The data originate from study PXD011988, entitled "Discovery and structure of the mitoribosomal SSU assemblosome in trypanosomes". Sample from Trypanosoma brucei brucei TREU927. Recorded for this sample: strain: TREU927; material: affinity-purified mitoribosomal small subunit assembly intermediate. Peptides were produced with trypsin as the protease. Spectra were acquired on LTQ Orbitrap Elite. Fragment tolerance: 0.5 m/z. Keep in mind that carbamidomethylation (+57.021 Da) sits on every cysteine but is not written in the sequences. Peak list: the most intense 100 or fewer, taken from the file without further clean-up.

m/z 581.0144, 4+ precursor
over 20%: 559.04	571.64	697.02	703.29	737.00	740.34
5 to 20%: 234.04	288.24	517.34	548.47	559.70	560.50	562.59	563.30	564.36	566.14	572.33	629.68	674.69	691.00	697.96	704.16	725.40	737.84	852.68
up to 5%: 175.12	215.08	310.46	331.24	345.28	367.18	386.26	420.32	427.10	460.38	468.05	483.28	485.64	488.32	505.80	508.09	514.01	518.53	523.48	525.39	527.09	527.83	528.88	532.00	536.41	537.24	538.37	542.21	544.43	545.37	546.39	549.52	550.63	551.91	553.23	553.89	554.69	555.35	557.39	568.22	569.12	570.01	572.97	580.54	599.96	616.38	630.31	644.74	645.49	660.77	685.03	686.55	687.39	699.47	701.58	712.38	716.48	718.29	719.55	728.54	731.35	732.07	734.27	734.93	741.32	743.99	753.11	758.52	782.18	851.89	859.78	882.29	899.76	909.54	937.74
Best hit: LTSSHYCTLMAHANDNRDSK (99%)
Error: -1.7 ppm | Matched intensity: 37% | Bond coverage: 2 of 19 | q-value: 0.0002 | Neutral mass: 2320.028 Da | Stretches of unproven order: L1-T2, S3-D18, S19-K20
Interpreted peaks:
b2+	215.08
y2+	234.04
b18-H2O+++ or b18-NH3+++	691.00
b18+++	697.02
y18+++	703.29
y13++ or y19+++	737.00